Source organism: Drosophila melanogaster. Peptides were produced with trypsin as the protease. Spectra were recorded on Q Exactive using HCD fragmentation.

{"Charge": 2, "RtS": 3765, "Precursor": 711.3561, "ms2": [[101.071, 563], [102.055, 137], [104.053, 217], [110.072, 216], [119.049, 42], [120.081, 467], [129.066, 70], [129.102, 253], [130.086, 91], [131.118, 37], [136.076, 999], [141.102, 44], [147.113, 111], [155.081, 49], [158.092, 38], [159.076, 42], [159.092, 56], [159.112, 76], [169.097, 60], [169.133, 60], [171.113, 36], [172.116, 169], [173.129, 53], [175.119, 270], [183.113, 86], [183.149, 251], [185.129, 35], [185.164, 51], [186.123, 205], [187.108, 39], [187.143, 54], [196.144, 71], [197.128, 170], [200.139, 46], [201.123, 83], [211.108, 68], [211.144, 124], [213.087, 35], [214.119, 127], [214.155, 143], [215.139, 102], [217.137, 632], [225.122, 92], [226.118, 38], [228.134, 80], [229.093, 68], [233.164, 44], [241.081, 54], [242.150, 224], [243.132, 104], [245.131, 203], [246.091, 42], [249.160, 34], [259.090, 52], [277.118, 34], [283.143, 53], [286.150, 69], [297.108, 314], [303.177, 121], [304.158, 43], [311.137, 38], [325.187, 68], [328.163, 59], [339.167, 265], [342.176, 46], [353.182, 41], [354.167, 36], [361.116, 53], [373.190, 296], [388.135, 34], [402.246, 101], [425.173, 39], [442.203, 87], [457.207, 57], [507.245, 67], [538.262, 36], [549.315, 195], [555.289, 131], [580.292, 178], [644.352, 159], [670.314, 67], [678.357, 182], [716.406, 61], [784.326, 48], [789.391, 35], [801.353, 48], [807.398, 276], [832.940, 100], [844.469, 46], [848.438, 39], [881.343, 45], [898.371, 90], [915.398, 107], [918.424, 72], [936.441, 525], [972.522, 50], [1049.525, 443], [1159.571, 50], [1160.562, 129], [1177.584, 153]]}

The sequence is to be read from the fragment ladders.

The precursor ion (m/z 711.3561, charge 2+) has a neutral mass of 1420.698 Da.

y ladder, starting at 19.018 for water plus a proton, read from the C-terminus:
y1 175.119: +156.101 = R
y2 303.177: +128.058 = Q
y3 402.246: +99.069 = V
y4 549.315: +147.069 = F
y5 678.357: +129.042 = E
y6 807.398: +129.041 = E
y7 936.441: +129.043 = E
y8 1049.525: +113.084 = L/I
y9 1177.584: +128.059 = Q
MH+ minus the last y ion: 244.12 = a gap that may be F + P, or L/I + M (this step gives no order)

In the b series, reading runs from the N-terminus and begins at a proton (1.007):
b2 245.131: +244.124 = a gap that may be F + P, or L/I + M (this step gives no order)
b3 373.190: +128.059 = Q

Together the steps give <gap 244.124>QLEEEFVQR, with each open stretch written as its mass. Mass does not tell L from I, so L stands for either.

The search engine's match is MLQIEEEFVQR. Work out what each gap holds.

244.124: ML, 244.125 by calculation
Its calculated mass is 1420.702 Da, and the precursor gives 1420.698.

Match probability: 99%
Fragment matches:
175.119 → y1 +R
303.177 → y2 +Q
402.246 → y3 +V
549.315 → y4 +F
678.357 → y5 +E
807.398 → y6 +E
936.441 → y7 +E
1049.525 → y8 +I
1177.584 → y9 +Q
245.131 → b2 +ML
373.190 → b3 +Q
158.092 → y1-NH3
286.150 → y2-NH3
789.391 → y6-H2O
918.424 → y7-H2O
1159.571 → y9-H2O
1160.562 → y9-NH3
580.292 → y9-H2O^2
217.137 → a2
388.135 → int EEE
101.071 → imm(Q)
102.055 → imm(E)
104.053 → imm(M)
120.081 → imm(F)